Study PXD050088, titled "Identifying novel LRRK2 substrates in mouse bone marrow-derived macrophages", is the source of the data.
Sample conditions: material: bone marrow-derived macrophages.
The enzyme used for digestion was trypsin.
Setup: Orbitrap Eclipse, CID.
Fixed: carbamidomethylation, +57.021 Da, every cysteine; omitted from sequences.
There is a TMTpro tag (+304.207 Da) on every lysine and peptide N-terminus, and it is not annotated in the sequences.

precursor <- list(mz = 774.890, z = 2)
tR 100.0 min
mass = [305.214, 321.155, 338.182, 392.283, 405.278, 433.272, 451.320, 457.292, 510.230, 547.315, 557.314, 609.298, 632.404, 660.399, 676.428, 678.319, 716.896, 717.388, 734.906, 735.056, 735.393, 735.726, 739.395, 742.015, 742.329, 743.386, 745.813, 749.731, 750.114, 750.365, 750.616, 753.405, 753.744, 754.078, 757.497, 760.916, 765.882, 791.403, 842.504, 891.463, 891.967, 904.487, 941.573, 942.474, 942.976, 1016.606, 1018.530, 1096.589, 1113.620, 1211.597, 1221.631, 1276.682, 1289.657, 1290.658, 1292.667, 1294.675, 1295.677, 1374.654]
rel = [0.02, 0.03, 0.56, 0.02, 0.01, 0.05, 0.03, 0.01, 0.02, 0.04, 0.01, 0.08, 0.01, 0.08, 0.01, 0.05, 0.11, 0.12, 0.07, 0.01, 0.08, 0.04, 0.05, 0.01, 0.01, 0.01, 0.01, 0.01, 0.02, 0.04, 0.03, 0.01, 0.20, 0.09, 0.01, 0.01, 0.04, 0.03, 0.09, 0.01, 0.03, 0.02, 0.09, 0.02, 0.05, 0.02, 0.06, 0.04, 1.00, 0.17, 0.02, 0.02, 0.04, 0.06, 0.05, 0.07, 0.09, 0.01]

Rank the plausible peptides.
#1 QNLLS[Phospho]VGDYR - 0.99

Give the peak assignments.
b8-H3PO4+ = 1113.620, y2+ = 338.182, b8+ = 1211.597, b5-H3PO4+ = 842.504, b6-H3PO4+ = 941.573, y5+ = 609.298, b3+ = 660.399, y9-H3PO4+ = 1018.530, b1+ = 433.272, y6-H3PO4+ = 678.319, b2+ = 547.315, precursor-H2O++ = 765.882, y7-H3PO4+ = 791.403, y2-NH3+ = 321.155, y4+ = 510.230, b9-H3PO4+ = 1276.682, tag ion = 305.214, y8-H3PO4+ = 904.487, a3+ = 632.404, a1+ = 405.278, b9+ = 1374.654

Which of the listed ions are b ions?
b1, b2, b3, b8 and b9.

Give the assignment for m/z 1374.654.
The ion b9+ accounts for m/z 1374.654: the first 9 residues (QNLLSVGDY), charge 1+.

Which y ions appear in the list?
y2, y4 and y5.

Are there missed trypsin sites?
None present.